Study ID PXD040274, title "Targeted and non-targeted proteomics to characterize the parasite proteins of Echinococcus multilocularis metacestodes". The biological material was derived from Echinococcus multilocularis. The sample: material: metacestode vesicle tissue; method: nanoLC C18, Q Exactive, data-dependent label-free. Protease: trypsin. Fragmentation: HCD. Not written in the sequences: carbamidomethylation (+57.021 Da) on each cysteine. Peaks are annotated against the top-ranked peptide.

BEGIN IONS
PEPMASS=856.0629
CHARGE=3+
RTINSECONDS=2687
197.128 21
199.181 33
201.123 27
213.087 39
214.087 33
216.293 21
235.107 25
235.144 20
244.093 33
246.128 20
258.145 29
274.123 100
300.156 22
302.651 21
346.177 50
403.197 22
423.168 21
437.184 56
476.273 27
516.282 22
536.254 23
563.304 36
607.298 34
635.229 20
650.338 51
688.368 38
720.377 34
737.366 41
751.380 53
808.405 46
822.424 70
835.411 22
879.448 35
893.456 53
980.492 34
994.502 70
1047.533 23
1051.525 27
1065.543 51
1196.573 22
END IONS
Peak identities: 476.273 -> y4, 563.304 -> y5 +S, 650.338 -> y6 +S, 751.380 -> y7 +T, 822.424 -> y8 +A, 893.456 -> y9 +A, 994.502 -> y10 +T, 1065.543 -> y11 +A, 274.123 -> b2 +LC, 437.184 -> b3 +Y, 536.254 -> b4 +V, 607.298 -> b5 +A, 720.377 -> b6 +L, 835.411 -> b7 +D, 258.145 -> y2-H2O, 403.197 -> y8-NH3(2+), 1047.533 -> y11-H2O, 246.128 -> a2, 201.123 -> internal SL, 244.093 -> internal EN, 300.156 -> internal ALD, 423.168 -> internal CYV
Peptide: LCYVALDFENEM(+15.99)ATAATSSSLEK
Certainty: 0.95
Runners-up: -
Chemical formula: C109H172N26O41S2; Calculated monoisotopic mass: 2565.1615 Da; Mass error: +2.1 ppm; Share of listed intensity explained: 62%; Bonds covered: 14 of 22; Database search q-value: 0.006